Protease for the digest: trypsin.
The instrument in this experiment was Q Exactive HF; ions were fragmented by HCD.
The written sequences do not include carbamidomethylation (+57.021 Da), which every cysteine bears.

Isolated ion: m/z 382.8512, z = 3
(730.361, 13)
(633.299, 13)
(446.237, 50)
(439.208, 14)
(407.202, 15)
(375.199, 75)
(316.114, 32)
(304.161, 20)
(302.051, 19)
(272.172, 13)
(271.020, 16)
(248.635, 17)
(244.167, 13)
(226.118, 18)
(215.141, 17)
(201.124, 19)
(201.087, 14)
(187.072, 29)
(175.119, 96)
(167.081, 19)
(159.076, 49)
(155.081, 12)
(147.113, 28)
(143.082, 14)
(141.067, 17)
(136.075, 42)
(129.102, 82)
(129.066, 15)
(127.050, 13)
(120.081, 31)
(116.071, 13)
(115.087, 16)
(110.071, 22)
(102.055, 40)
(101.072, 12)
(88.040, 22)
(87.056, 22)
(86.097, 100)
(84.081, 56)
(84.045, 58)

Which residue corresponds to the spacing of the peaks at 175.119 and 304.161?
A gap of 129.042 fits glutamate (E), residue mass 129.043.

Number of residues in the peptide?
Its length is 11 residues.

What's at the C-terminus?
Residue: arginine (R).

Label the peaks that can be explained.
84.045 imm(E-H2O), 86.097 imm(L/I), 87.056 imm(N), 88.040 a1, 102.055 imm(E), 159.076 a2, 175.119 y1, 187.072 b2, 304.161 y2, 316.114 b3, 375.199 y3, 446.237 y4

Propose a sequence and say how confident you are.
DAELSNAAAER
Certainty: 0.99
Also possible: none in contention

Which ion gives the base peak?
m/z 86.097: imm(L/I), the immonium ion of leucine or isoleucine.

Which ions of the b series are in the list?
b2 and b3.